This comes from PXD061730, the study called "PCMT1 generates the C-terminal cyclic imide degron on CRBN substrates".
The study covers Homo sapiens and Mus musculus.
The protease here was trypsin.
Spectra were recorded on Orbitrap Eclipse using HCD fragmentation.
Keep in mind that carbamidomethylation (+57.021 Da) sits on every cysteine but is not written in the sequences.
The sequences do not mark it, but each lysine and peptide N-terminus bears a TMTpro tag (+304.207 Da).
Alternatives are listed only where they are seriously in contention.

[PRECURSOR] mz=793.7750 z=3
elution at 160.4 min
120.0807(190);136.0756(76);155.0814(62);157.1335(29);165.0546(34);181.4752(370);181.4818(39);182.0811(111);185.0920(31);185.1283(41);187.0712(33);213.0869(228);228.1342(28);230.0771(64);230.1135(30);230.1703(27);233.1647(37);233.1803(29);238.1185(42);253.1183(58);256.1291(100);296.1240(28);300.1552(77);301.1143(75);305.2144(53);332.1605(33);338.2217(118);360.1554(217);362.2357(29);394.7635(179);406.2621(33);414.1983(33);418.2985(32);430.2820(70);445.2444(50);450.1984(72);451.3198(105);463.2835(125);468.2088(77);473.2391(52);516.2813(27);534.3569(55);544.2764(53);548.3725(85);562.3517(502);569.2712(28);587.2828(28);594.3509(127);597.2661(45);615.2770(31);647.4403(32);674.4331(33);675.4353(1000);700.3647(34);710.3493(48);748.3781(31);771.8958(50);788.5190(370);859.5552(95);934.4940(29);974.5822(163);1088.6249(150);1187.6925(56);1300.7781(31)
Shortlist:
#1 GTVLLADNVIVPGTPDFLAY (prob. 99%)
Molecular formula: C105[13C]7H176N22[15N]2O32
Precursor error: -1.1 ppm
Explained intensity: 70%
Backbone bonds with an ion: 12 of 19
Source protein: Catechol O-methyltransferase (Comt, O88587)
Position in protein: 206-225
Protein's organism: Mus musculus
Specificity: one end was not made by the enzyme
Explained peaks:
120.0807(190) immonium F;136.0756(76) immonium Y;155.0814(62) int. PG;157.1335(29) int. LA-CO;165.0546(34) ?;181.4752(370) ?;181.4818(39) ?;182.0811(111) y1+;185.0920(31) int. PD-CO;185.1283(41) int. LA;187.0712(33) int. AD;213.0869(228) int. PD;228.1342(28) ?;230.0771(64) int. DN;230.1135(30) ?;230.1703(27) ?;233.1647(37) ?;233.1803(29) ?;238.1185(42) int. PGT-H2O;253.1183(58) y2+;256.1291(100) int. PGT;296.1240(28) ?;300.1552(77) int. LAD;301.1143(75) int. ADN;305.2144(53) tag ion;332.1605(33) ?;338.2217(118) ?;360.1554(217) int. PDF;362.2357(29) b1+;394.7635(179) ?;406.2621(33) ?;414.1983(33) int. LADN;418.2985(32) ?;430.2820(70) ?;445.2444(50) ?;450.1984(72) ?;451.3198(105) ?;463.2835(125) b2+;468.2088(77) int. PGTPD;473.2391(52) int. PDFL;516.2813(27) ?;534.3569(55) a3+;544.2764(53) int. PDFLA;548.3725(85) ?;562.3517(502) b3+;569.2712(28) ?;587.2828(28) ?;594.3509(127) ?;597.2661(45) ?;615.2770(31) int. PGTPDF;647.4403(32) a4+;674.4331(33) ?;675.4353(1000) b4+;700.3647(34) ?;710.3493(48) ?;748.3781(31) ?;771.8958(50) ?;788.5190(370) b5+;859.5552(95) b6+;934.4940(29) ?;974.5822(163) b7+;1088.6249(150) b8+;1187.6925(56) b9+;1300.7781(31) b10+